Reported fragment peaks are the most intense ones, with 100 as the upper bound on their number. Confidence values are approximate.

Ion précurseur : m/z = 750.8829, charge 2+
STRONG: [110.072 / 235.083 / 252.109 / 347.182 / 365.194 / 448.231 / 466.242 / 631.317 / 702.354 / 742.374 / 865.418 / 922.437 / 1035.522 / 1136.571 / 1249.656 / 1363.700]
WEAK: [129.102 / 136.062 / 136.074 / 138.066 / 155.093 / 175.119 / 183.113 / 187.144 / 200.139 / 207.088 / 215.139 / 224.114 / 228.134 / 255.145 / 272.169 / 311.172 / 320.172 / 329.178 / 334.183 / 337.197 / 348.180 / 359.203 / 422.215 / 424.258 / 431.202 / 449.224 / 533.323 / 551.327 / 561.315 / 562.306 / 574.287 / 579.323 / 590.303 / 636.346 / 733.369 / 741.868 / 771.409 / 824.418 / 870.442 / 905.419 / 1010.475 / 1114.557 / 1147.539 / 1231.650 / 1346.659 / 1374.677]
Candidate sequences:
1. HNLTIGYAGGSASPR (confidence 99%)
Modifications: none; Calculated monoisotopic mass: 1499.7481 Da; Matched intensity: 85%; Protein match: Serine O-acetyltransferase (FRAAL6257, Q0RCE5); Species: Frankia alni; Measured neutral mass: 1499.751 Da; Residues whose order the peaks leave open: G9-A12
Fragment ions:
110.07 → imm. H
252.11 → b2
922.44 → y10
1136.57 → y12
1249.66 → y13
1035.52 → y11
347.18 → b3-H2O
1363.70 → y14
702.35 → y8
742.37 → parent-NH3 2+
448.23 → b4-H2O
365.19 → b3
235.08 → b2-NH3
865.42 → y9
631.32 → y7
466.24 → b4
561.32 → b5-H2O
175.12 → y1
255.15 → y2-NH3
228.13 → int(NL)
579.32 → b5
272.17 → y2
224.11 → a2
200.14 → int(NL-CO)
1231.65 → y13-H2O
870.44 → b8
636.35 → b6
905.42 → y10-NH3
1346.66 → y14-NH3
551.33 → a5
359.20 → y3
337.20 → a3
187.14 → int(LT-CO)
136.07 → imm. Y
215.14 → int(LT)

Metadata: This one is from Frankia alni ACN14a. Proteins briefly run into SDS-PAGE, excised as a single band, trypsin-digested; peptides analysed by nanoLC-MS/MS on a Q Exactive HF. Sample details: strain: ACN14a. The digesting enzyme was trypsin.